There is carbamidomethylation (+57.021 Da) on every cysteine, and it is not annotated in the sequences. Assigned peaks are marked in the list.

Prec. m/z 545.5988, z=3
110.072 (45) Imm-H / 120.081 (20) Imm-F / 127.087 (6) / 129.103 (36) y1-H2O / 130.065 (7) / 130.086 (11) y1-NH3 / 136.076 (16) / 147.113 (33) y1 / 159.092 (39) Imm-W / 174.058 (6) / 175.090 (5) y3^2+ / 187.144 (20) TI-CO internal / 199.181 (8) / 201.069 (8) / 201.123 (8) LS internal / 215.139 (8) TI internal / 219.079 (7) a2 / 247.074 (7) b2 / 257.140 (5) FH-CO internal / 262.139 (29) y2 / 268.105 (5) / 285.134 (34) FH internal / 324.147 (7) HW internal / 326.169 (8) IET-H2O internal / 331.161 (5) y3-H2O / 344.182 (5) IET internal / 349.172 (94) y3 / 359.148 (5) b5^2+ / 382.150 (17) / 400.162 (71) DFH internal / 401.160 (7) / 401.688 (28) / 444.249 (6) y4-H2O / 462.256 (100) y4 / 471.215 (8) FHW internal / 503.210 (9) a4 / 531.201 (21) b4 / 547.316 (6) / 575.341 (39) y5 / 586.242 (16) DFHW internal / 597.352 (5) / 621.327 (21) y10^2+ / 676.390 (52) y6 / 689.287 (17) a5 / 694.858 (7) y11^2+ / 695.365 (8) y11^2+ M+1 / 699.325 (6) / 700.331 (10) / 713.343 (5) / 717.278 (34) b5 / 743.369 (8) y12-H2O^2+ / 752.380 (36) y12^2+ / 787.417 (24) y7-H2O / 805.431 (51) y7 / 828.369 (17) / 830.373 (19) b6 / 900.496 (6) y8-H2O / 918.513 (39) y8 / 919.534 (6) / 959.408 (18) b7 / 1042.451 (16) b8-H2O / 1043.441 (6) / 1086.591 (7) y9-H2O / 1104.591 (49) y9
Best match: MDFHWIETILSDK - confident, 99%
Modified residues: none; Molecular formula: C75H111N17O22S; Matched intensity: 87%; Bond coverage: 12 of 12; Protein: CMP-N-acetylneuraminate-beta-galactosamide-alpha-2,3-sialyltransferase 4 (ST3GAL4, Q11206); Location: 195-207; Order not fixed by the main ion series: none

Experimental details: Source species: Homo sapiens. How were the ions fragmented? By HCD.